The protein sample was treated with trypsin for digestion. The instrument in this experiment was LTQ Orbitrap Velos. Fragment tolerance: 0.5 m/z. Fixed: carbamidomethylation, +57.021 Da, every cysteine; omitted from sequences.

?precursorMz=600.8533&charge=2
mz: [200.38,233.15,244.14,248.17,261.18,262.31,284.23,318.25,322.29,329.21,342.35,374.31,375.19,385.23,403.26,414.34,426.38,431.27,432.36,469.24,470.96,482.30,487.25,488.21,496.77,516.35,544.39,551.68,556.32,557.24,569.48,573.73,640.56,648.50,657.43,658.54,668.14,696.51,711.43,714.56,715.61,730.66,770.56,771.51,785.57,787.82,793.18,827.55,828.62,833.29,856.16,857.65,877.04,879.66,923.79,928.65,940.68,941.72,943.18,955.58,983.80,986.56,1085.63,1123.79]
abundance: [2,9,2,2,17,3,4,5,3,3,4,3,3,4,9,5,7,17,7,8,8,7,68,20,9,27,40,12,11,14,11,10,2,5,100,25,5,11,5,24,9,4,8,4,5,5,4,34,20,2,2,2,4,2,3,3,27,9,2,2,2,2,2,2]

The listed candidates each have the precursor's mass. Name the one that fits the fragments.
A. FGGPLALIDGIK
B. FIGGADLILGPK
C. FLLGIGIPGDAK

It's C: FLLGIGIPGDAK. The b and y ion matches total 4 for A, 9 for B and 15 for C.

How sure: 99%
Assignments: 233.15 is a_2, 261.18 is b_2, 329.21 is y_7++, 374.31 is b_3, 403.26 is a_4, 431.27 is b_4, 469.24 is y_5-H2O, 470.96 is y_10++, 487.25 is y_5, 488.21 is y_5 13C, 516.35 is a_5, 544.39 is b_5, 657.43 is y_7, 658.54 is y_7 13C, 696.51 is b_7-H2O, 714.56 is b_7, 715.61 is b_7 13C, 770.56 is y_8, 771.51 is y_8 13C, 827.55 is y_9, 828.62 is y_9 13C, 940.68 is y_10, 941.72 is y_10 13C